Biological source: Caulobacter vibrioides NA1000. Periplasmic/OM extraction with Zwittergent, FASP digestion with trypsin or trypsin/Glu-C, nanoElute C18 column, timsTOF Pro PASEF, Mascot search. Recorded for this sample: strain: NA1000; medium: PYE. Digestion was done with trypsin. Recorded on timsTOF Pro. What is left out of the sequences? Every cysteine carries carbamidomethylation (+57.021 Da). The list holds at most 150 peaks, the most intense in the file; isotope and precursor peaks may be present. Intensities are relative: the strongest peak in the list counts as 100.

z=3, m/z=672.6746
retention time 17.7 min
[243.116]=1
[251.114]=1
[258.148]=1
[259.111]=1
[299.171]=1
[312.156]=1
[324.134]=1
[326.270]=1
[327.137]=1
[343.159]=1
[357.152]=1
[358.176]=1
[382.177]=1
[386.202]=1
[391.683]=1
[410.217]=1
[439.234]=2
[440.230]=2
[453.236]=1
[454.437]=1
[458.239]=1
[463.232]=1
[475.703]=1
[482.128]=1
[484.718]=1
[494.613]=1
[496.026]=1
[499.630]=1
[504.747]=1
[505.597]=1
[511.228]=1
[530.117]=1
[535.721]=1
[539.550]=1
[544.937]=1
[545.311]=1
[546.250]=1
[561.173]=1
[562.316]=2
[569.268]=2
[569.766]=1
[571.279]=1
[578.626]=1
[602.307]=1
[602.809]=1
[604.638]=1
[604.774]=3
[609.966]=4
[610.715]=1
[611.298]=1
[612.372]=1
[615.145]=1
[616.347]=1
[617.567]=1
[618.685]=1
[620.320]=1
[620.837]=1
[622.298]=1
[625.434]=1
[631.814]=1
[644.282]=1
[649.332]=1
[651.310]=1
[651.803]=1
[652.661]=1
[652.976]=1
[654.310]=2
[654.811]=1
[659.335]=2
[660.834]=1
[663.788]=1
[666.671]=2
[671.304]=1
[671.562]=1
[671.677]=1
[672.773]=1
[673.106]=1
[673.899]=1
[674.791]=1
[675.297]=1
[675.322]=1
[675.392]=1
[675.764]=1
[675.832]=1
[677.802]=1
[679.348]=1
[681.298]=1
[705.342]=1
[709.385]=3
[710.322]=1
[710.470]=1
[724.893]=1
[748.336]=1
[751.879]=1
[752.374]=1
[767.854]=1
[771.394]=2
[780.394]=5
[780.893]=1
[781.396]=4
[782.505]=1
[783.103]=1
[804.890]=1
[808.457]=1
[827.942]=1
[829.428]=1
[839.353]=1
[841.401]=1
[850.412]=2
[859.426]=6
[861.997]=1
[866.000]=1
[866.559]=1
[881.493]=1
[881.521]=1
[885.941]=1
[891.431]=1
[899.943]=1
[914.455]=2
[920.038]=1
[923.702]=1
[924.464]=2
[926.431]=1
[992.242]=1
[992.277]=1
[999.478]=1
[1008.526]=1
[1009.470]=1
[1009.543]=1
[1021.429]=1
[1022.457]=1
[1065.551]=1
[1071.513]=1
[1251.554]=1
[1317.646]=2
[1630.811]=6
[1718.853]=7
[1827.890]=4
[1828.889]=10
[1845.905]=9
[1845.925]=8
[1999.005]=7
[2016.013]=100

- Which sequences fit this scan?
  AVQSAGGKN(+0.98)HGEAVFSTGVAK 0.95

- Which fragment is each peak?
  299.17 -> b3, 386.20 -> b4, 439.23 -> b5-H2O, 504.75 -> b11 2+, 562.32 -> y6, 569.27 -> b12 2+, 569.77 -> b12 2+ isotope, 571.28 -> b7, 604.77 -> b13 2+, 654.31 -> b14 2+, 654.81 -> b14 2+ isotope, 659.34 -> y13 2+, 666.67 -> parent-H2O 3+, 709.39 -> y7, 751.88 -> y15 2+, 752.37 -> y15 2+ isotope, 771.39 -> y16-H2O 2+, 780.39 -> y16 2+, 780.89 -> y16 2+ isotope, 808.46 -> y8, 841.40 -> b18-H2O 2+, 850.41 -> b18 2+, 859.43 -> y18 2+, 891.43 -> b19-NH3 2+, 899.94 -> b19 2+, 914.46 -> y19-H2O 2+, 1008.53 -> y10, 1065.55 -> y11, 1317.65 -> y13, 1630.81 -> y17, 1827.89 -> y19-H2O, 1828.89 -> y19-NH3, 1845.91 -> y19, 2016.01 -> parent

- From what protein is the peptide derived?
  TonB-dependent receptor (CCNA_03249, A0A0H3CBW4), residues 39 to 59.